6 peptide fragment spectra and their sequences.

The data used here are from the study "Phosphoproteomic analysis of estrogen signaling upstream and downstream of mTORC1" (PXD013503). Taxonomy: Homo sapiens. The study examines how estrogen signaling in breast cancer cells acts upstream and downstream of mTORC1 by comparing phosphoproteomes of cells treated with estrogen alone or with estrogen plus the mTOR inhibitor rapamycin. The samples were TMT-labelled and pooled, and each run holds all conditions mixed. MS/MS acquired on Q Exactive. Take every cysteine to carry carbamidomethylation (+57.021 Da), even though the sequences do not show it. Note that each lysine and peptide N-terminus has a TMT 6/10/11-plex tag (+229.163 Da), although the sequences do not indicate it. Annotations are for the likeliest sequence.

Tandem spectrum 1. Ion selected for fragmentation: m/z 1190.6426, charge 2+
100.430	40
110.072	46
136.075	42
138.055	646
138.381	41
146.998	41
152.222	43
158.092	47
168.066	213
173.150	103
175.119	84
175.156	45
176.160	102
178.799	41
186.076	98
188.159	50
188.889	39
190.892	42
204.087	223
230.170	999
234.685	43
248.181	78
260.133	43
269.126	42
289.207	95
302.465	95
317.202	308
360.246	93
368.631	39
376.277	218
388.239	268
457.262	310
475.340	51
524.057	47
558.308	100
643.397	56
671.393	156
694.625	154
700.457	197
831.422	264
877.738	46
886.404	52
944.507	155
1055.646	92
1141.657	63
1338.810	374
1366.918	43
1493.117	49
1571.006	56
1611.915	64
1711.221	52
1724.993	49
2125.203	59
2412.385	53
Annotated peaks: 376.277 is y1+ +K; 475.340 is y2+ +V; 700.457 is y4+ +PQ; 1055.646 is y8+; 1338.810 is y11+ +PSV; 1611.915 is y13+ +CL; 1724.993 is y14+ +L; 317.202 is b1+ +S; 388.239 is b2+ +A; 457.262 is b3-H3PO4+; 558.308 is b4-H3PO4+; 671.393 is b5-H3PO4+; 831.422 is b6-H3PO4+; 944.507 is b7-H3PO4+; 289.207 is a1+; 360.246 is a2+; 1141.657 is prec-H3PO4++; 230.170 is whole tag
Top candidate: SAS(ph)TLCLPSVGAARPQVK [probable] or SAST(ph)LCLPSVGAARPQVK [unlikely]
The site of the modification is ambiguous.

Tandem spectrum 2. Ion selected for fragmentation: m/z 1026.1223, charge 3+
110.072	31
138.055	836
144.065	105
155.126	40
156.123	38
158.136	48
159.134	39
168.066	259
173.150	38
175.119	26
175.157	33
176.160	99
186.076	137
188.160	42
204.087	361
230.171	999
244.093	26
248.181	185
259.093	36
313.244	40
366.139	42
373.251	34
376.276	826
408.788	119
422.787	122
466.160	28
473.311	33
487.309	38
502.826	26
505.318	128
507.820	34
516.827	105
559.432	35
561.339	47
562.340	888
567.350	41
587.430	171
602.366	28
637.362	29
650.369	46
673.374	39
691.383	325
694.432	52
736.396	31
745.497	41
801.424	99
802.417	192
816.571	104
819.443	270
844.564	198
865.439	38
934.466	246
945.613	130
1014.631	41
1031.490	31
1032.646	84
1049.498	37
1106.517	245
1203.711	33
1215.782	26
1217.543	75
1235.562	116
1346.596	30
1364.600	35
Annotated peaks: 376.276 is y1+ +K; 505.318 is y2+ +E; 562.340 is y3+ +G; 691.383 is y4+ +E; 819.443 is y5+ +Q; 934.466 is y6+ +D; 1049.498 is y7+ +D; 1106.517 is y8+ +G; 1235.562 is y9+ +E; 1364.600 is y10+ +E; 587.430 is b1+ +K; 745.497 is b3+ +TG; 373.251 is b3++; 844.564 is b4+ +V; 422.787 is b4++; 945.613 is b5+ +T; 473.311 is b5++; 1032.646 is b6+ +S; 516.827 is b6++; 567.350 is b7++ +T; 487.309 is y2-H2O+; 673.374 is y4-H2O+; 801.424 is y5-H2O+; 802.417 is y5-NH3+; 1031.490 is y7-H2O+; 1217.543 is y9-H2O+; 1346.596 is y10-H2O+; 1014.631 is b6-H2O+; 507.820 is b6-H2O++; 559.432 is a1+; 816.571 is a4+; 244.093 is int DQ; 259.093 is int EE; 230.171 is whole tag
Top candidate: KTGVTSTS(ph)DS(ph)EEEGDDQEGEK via the M+1 peak [probable] or KTGVTST(ph)S(ph)DSEEEGDDQEGEK via the M+1 peak [unlikely]
The site of the modification is ambiguous.
Protein's organism: Homo sapiens

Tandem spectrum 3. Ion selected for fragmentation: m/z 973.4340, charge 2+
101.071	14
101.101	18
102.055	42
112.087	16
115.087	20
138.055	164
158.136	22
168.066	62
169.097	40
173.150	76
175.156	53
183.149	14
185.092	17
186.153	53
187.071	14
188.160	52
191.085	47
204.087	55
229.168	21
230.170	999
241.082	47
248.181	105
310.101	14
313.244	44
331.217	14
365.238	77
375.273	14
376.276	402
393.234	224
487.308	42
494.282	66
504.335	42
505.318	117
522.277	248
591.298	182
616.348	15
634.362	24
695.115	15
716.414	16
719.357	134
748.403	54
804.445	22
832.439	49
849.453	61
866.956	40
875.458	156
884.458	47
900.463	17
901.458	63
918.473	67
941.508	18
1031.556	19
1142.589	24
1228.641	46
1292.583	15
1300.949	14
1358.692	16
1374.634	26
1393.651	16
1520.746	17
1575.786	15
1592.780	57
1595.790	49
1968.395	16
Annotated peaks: 376.276 is y1+ +K; 505.318 is y2+ +E; 634.362 is y3+ +E; 748.403 is y4+ +N; 849.453 is y5+ +T; 393.234 is b1+ +Y; 522.277 is b2+ +E; 487.308 is y2-H2O+; 616.348 is y3-H2O+; 918.473 is y6-H3PO4+; 1031.556 is y7-H3PO4+; 591.298 is b3-H3PO4+; 719.357 is b4-H3PO4+; 832.439 is b5-H3PO4+; 365.238 is a1+; 494.282 is a2+; 101.071 is immonium Q; 102.055 is immonium E; 230.170 is whole tag
Top candidate: YES(ph)QLS(ph)TNEEK [probable]
Protein's organism: Homo sapiens

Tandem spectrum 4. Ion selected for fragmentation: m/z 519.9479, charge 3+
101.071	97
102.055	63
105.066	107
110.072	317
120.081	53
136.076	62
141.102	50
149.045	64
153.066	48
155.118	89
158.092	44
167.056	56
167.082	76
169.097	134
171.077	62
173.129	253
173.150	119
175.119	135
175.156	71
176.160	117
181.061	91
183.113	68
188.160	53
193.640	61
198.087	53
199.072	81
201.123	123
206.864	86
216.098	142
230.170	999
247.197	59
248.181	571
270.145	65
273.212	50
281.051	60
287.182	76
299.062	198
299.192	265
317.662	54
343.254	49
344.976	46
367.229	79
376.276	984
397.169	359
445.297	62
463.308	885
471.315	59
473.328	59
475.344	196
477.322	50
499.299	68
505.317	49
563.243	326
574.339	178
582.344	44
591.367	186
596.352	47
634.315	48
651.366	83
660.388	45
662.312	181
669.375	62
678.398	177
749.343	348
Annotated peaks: 376.276 is y1+ +K; 463.308 is y2+ +S; 591.367 is y3+ +Q; 678.398 is y4+ +S; 397.169 is b1+ +S(ph); 445.297 is y2-H2O+; 574.339 is y3-NH3+; 287.182 is y3-H2O++; 660.388 is y4-H2O+; 563.243 is b3-H2O+; 582.344 is b4-H3PO4+; 662.312 is b4-H2O+; 669.375 is b5-H3PO4+; 749.343 is b5-H2O+; 101.071 is immonium Q; 230.170 is whole tag
Top candidate: S(ph)PSVSLSQSK [confident]
Protein's organism: Homo sapiens

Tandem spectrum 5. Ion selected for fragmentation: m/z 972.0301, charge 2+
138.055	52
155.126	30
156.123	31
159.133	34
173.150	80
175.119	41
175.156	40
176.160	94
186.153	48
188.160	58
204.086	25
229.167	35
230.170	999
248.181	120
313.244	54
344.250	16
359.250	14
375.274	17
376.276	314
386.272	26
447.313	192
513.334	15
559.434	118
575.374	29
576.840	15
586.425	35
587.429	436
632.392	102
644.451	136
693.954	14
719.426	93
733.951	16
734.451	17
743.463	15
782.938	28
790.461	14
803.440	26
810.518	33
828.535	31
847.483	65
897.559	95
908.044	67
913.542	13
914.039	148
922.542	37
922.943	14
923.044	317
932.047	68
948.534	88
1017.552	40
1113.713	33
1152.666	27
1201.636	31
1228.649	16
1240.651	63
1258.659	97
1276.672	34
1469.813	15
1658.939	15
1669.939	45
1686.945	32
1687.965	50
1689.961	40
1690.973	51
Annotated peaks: 376.276 is y1+ +K; 447.313 is y2+ +A; 575.374 is y3+ +Q; 632.392 is y4+ +G; 719.426 is y5+ +S; 790.461 is y6+ +A; 847.483 is y7+ +G; 948.534 is y8+ +T; 587.429 is b1+ +K; 644.451 is b2+ +G; 828.535 is b4+ +PS; 359.250 is y1-NH3+; 1017.552 is y9-H3PO4+; 1201.636 is y11-H3PO4+; 1258.659 is y12-H3PO4+; 810.518 is b4-H2O+; 897.559 is b5-H3PO4+; 1469.813 is b12-H3PO4+; 559.434 is a1+; 923.044 is prec-H3PO4++; 230.170 is whole tag
Top candidate: KGPSS(ph)TGASGQAK [probable]
Protein's organism: Homo sapiens

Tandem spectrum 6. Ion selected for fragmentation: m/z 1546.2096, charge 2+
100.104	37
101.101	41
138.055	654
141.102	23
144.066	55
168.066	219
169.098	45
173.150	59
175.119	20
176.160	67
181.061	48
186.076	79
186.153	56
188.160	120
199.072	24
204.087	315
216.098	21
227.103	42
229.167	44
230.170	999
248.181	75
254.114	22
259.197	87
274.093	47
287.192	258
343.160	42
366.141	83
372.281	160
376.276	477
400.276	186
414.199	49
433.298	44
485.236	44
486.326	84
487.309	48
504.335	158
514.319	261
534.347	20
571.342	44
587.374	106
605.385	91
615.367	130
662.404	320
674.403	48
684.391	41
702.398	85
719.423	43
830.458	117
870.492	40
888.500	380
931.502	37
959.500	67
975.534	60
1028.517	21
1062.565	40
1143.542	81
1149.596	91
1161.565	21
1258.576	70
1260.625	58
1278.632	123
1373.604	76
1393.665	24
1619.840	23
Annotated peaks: 376.276 is y1+ +K; 504.335 is y2+ +Q; 605.385 is y3+ +T; 662.404 is y4+ +G; 888.500 is y6+ +PE; 975.534 is y7+ +S; 1062.565 is y8+ +S; 1149.596 is y9+ +S; 1278.632 is y10+ +E; 1393.665 is y11+ +D; 1619.840 is y13+ +IL; 287.192 is b1+ +G; 400.276 is b2+ +L; 514.319 is b3+ +N; 615.367 is b4+ +T; 702.398 is b5+ +S; 830.458 is b6+ +Q; 959.500 is b7+ +E; 487.309 is y2-NH3+; 587.374 is y3-H2O+; 870.492 is y6-H2O+; 1260.625 is y10-H2O+; 684.391 is b5-H2O+; 1028.517 is b8-H3PO4+; 1143.542 is b9-H3PO4+; 1258.576 is b10-H3PO4+; 1373.604 is b11-H3PO4+; 259.197 is a1+; 372.281 is a2+; 486.326 is a3+; 674.403 is a5+; 931.502 is a7+; 216.098 is int NT; 227.103 is int PE; 230.170 is whole tag
Top candidate: GLNTSQES(ph)DDDILDESSSPEGTQK via the M+1 peak [confident]
Protein's organism: Homo sapiens